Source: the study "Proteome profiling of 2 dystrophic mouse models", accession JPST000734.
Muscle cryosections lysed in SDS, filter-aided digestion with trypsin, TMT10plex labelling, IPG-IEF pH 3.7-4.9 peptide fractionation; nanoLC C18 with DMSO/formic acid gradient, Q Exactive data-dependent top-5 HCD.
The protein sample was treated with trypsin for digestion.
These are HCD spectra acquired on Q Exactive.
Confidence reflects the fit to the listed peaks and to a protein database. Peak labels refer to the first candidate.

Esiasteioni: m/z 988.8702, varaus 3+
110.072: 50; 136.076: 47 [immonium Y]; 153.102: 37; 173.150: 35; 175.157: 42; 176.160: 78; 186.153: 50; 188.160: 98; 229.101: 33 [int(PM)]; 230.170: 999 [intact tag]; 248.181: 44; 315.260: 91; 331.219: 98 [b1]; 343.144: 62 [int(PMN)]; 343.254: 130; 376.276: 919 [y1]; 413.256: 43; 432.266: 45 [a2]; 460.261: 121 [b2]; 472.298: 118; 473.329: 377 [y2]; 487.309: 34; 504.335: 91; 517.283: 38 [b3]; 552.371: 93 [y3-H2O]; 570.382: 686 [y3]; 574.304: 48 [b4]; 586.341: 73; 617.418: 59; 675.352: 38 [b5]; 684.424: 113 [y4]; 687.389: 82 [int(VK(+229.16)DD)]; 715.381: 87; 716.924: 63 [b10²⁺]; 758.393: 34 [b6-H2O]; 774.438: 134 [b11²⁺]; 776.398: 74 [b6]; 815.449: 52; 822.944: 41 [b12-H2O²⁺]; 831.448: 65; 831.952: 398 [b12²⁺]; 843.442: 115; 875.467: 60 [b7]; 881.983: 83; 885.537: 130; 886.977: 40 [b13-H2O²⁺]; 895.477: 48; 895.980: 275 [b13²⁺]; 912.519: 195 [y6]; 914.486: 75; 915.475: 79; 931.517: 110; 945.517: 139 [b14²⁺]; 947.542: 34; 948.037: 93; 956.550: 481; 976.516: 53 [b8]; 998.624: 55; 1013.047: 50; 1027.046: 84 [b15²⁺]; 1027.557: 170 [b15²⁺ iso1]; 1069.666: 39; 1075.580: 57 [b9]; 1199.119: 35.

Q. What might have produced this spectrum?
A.
1. (+229.16)-TEGGTTVTVK(+229.16)DDQVYPMNPPK(+229.16) (99%)

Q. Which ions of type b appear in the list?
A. b1, b2, b3, b4, b5, b6, b7, b8, b9, b10, b11, b12, b13, b14 and b15.

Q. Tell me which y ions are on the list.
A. y1, y2, y3, y4 and y6.

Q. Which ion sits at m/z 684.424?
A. The m/z 684.424 peak is y4, meaning the last 4 residues (NPPK), charge 1+.